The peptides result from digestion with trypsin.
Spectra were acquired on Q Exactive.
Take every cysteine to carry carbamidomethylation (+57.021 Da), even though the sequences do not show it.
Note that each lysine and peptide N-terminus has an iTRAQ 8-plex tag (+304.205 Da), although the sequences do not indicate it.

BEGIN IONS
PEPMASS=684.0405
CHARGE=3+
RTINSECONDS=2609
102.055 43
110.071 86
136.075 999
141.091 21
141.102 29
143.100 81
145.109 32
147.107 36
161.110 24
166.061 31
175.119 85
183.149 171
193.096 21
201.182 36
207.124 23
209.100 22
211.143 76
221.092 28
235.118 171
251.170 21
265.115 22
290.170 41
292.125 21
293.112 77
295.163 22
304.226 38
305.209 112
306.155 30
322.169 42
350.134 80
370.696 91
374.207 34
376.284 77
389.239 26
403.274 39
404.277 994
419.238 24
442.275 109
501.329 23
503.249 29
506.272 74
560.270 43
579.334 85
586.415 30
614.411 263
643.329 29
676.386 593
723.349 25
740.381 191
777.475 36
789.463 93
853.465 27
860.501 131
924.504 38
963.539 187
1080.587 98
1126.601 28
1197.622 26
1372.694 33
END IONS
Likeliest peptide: VPIYEGYALPHAIM(+15.99)R
Estimated confidence: moderate, 80%
Also possible: VPIYEGYALPH(+15.99)AIMR - very low, 15%
These differ only in where the modification sits.
Precursor neutral mass: 2049.100 Da
Peak annotations for the first candidate: 175.119 = y1; 506.272 = y4; 643.329 = y5; 322.169 = y5++; 740.381 = y6; 370.696 = y6++; 853.465 = y7; 924.504 = y8; 404.277 = b1; 501.329 = b2; 614.411 = b3; 777.475 = b4; 963.539 = b6; 1126.601 = b7; 442.275 = y4-CH4SO; 579.334 = y5-CH4SO; 290.170 = y5-CH4SO++; 676.386 = y6-CH4SO; 723.349 = y6-NH3; 789.463 = y7-CH4SO; 860.501 = y8-CH4SO; 1080.587 = y10-CH4SO; 1372.694 = y12-CH4SO; 376.284 = a1; 586.415 = a3; 183.149 = internal PI-CO; 193.096 = internal GY-CO; 207.124 = internal PH-CO; 209.100 = internal HA; 211.143 = internal PI; 221.092 = internal GY; 235.118 = internal PH; 265.115 = internal YE-CO; 292.125 = internal GYA; 293.112 = internal YE; 306.155 = internal PHA; 350.134 = internal YEG; 374.207 = internal PIY; 419.238 = internal ALPH; 503.249 = internal PIYE; 560.270 = internal PIYEG; 102.055 = E immonium; 110.071 = H immonium; 136.075 = Y immonium; 305.209 = tag ion